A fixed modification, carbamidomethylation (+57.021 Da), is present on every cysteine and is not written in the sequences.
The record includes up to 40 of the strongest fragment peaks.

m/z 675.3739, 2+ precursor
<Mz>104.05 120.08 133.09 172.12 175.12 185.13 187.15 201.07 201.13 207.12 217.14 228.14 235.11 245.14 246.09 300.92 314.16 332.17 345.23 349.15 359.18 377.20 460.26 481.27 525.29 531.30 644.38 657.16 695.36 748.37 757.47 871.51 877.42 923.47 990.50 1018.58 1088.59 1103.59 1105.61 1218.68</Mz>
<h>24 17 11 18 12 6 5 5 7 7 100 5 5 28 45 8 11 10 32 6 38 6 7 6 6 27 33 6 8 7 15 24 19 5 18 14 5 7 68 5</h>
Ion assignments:
175.12 → y1 +R
345.23 → y3 +GL
460.26 → y4 +D
531.30 → y5 +A
644.38 → y6 +L
757.47 → y7 +L
871.51 → y8 +N
1018.58 → y9 +F
1105.61 → y10 +S
245.14 → b2 +MI
332.17 → b3 +S
1088.59 → y10-NH3
314.16 → b3-H2O
217.14 → a2
185.13 → internal LA
201.13 → internal IS
207.12 → internal SF-CO
228.14 → internal NL
235.11 → internal SF
349.15 → internal SFN
104.05 → immonium M
120.08 → immonium F
Peptide: MISFNLLADGLR, probability 99%
Molecular formula: C60H100N16O17S
Explained intensity: 67%
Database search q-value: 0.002
Observed mass: 1348.733 Da
Cleavage: one end was not made by the enzyme
Residues whose order the peaks leave open: M1-I2, G10-L11

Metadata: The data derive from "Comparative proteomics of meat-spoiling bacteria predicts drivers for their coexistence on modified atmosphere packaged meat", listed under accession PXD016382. Sample conditions: material: bacterial cells; medium: meat simulation medium; time: exponential growth phase. Enzymatic digestion was performed using trypsin. Run on Q Exactive HF-X, fragmented with HCD.